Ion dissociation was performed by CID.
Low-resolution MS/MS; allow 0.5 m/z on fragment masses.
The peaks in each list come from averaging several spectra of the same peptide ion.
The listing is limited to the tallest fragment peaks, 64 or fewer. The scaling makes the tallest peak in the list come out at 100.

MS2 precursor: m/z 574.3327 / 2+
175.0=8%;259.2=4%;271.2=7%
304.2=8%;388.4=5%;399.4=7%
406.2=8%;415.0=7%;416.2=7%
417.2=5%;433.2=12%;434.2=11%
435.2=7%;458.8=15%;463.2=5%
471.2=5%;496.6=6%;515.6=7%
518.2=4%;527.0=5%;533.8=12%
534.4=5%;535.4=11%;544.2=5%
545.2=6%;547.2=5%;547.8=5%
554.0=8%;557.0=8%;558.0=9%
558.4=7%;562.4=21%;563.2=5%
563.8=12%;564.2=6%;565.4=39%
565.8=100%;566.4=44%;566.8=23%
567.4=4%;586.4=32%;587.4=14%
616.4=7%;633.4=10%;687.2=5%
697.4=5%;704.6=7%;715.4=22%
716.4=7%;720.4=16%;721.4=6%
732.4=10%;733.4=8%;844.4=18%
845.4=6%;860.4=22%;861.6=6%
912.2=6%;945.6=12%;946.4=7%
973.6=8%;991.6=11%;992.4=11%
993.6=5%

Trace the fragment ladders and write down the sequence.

Neutral precursor mass: 1146.651 Da, from m/z 574.3327 at charge 2+.

y ions: C-terminus first, starting mass water plus a proton (19.018):
y1 175.0: +156.0 = R
y? 586.4: +411.4 = a gap that this step does not resolve
y? 715.4: +129.0 = E
y? 844.4: +129.0 = E
y? 991.6: +147.2 = F
From the final y ion to the whole peptide (MH+): 156.1 = R

b series (read from the N-terminus; start 1.007, a proton):
b2 304.2: +303.2 = a gap that may be F + R, or M(+15.99) + R (this step gives no order)
b3 433.2: +129.0 = E
b4 562.4: +129.2 = E
b5 633.4: +71.0 = A
b6 732.4: +99.0 = V
b7 860.4: +128.0 = K/Q
Mass difference, last b ion to MH+ minus H2O: 269.2 = a gap that may be L/I + R (this step gives no order)

Across the two ladders, b 860.4 to the complement of y 175.0: 113.3 = L/I

The peptide in the match is RFEEAVKLR, at 1146.651 Da by calculation. The ladders do not distinguish L from I or K from Q.

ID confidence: near certain, 99%
Identified fragments:
y1	175.0
y2-NH3	271.2
b2	304.2
b3	433.2
b4-H2O	544.2
b4-NH3	545.2
b4	562.4
precursor-H2O^2	565.8
y5	586.4
y5 iso1	587.4
b5	633.4
y6-H2O	697.4
y6	715.4
y6 iso1	716.4
b6	732.4
y7	844.4
y7 iso1	845.4
b7	860.4
b7 iso1	861.6
y8	991.6